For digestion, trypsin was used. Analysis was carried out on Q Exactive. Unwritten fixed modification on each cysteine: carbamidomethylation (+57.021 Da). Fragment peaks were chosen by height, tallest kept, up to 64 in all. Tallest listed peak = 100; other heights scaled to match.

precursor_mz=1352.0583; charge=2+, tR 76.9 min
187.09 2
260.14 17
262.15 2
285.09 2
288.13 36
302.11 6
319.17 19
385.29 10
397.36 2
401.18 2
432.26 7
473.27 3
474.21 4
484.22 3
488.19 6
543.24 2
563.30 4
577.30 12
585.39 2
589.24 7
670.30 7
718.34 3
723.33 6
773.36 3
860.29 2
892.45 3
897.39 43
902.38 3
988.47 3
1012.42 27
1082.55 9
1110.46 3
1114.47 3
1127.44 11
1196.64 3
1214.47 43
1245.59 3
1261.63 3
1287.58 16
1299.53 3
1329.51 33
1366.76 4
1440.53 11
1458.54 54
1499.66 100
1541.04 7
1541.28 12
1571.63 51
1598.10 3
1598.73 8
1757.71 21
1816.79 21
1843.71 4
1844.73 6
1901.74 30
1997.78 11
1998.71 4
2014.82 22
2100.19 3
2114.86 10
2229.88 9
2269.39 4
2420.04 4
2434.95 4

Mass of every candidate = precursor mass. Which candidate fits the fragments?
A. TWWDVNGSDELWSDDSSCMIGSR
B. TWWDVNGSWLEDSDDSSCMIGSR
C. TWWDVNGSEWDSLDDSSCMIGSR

Best fit: B

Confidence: high
Assignments: y13 1458.54; y14 1571.63; y11 1214.47; y8 897.39; b2 288.13; y12 1329.51; y17 1901.74; y9 1012.42; y15 1757.71; y3 319.17; a2 260.14; y18-H2O 1997.78; y10 1127.44; y13-H2O 1440.53; y19 2114.86; y20 2229.88; b4 589.24; y4 432.26; b5-H2O 670.30; int(WD) 302.11; y6 723.33; y16 1844.73; int(WWD) 488.19; b3 474.21; y5 563.30; b9-H2O 1114.47; y2 262.15; int(WDV) 401.18